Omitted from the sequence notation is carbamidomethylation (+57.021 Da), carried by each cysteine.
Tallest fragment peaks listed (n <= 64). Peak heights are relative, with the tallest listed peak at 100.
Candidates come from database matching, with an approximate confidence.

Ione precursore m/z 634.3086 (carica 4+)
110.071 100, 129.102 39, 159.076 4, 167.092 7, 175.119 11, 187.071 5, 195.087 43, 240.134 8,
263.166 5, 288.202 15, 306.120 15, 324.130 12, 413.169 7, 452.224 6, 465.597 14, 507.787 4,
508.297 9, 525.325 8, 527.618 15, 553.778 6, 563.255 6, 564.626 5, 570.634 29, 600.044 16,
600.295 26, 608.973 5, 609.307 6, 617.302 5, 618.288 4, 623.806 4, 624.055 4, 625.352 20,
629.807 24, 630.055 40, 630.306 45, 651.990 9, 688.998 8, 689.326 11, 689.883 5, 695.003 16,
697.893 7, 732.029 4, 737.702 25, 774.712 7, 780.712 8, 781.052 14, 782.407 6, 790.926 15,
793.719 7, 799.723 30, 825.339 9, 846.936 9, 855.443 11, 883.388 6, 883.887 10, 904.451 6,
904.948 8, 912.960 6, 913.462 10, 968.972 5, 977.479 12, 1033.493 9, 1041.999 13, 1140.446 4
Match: HGEKEEDEGEQPRPFPFPRPR
Probability correct: 99%
Runners-up: nothing close
Modified residues: none
Elemental formula: C111H164N34O35
Intensity explained: 84%
Neutral mass: 2533.205 Da
Termini: one end was not made by the enzyme
Stretches of unproven order: G9-E10, Q11-F15, P16-F17, P18-P20
Fragment assignments:
mz,ion
175.119,y1
525.325,y4
263.166,y4++
697.893,y11++
465.597,y11+++
790.926,y13++
527.618,y13+++
855.443,y14++
570.634,y14+++
912.960,y15++
608.973,y15+++
977.479,y16++
651.990,y16+++
1041.999,y17++
695.003,y17+++
737.702,y18+++
780.712,y19+++
799.723,y20+++
600.044,y20++++
195.087,b2
324.130,b3
452.224,b4
825.339,b7
413.169,b7++
1140.446,b10
883.388,b15++
508.297,y4-NH3
625.352,y10-NH3++
782.407,y13-NH3++
846.936,y14-NH3++
904.451,y15-NH3++
968.972,y16-NH3++
1033.493,y17-NH3++
306.120,b3-H2O
563.255,b5-H2O
167.092,a2
629.807,prec-H2O++++
630.055,prec-NH3++++
159.076,internal-GE-CO
187.071,internal-GE
110.071,imm. H
600.295,y20++++ isotope
609.307,y15+++ isotope
630.306,prec-NH3++++ isotope
781.052,y19+++ isotope
883.887,b15++ isotope
904.948,y15-NH3++ isotope
913.462,y15++ isotope

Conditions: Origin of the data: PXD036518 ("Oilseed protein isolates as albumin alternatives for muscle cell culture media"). Conditions of this sample: organism: Glycine max; material: soybean protein isolate; extract: alkaline extraction, acid precipitation, soluble at pH 7.2, ultrafiltration 3 kDa. Protease: trypsin. Tandem mass spectra were obtained on Orbitrap Exploris 480 by means of HCD fragmentation.